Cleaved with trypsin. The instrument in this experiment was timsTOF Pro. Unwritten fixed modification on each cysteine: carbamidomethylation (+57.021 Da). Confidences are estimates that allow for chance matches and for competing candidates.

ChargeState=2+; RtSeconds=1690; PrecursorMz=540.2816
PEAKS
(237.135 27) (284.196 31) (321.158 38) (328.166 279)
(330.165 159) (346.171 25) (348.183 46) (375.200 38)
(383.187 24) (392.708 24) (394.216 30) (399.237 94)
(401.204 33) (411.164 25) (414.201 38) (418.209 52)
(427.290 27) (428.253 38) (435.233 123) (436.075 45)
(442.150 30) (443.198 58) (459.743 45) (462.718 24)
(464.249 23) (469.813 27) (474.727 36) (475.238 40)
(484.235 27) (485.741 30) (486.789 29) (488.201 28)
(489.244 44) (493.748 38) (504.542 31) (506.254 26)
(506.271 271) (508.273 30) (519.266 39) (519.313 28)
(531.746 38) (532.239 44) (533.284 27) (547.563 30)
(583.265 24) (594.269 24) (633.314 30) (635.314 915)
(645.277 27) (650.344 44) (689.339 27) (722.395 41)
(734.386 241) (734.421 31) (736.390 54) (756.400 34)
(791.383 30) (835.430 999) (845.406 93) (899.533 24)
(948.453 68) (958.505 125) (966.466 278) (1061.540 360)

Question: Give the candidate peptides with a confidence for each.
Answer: {"IMTVEAPYR": "99%"}

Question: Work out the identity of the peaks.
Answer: 435.233 [y3] | 506.271 [y4] | 635.314 [y5] | 734.386 [y6] | 835.430 [y7] | 966.466 [y8] | 321.158 [y2-NH3] | 418.209 [y3-NH3] | 489.244 [y4-NH3] | 948.453 [y8-H2O] | 328.166 [b3-H2O] | 330.165 [int TVE] | 401.204 [int TVEA]

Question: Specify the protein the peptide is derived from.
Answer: 3-methylmercaptopropionyl-CoA ligase (CCNA_01382, A0A0H3C6D9), residues 414 to 422.

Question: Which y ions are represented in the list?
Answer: y3, y4, y5, y6, y7 and y8.

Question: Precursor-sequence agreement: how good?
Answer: Calc. m/z 540.2813, error +0.5 ppm.

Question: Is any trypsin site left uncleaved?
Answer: There are none.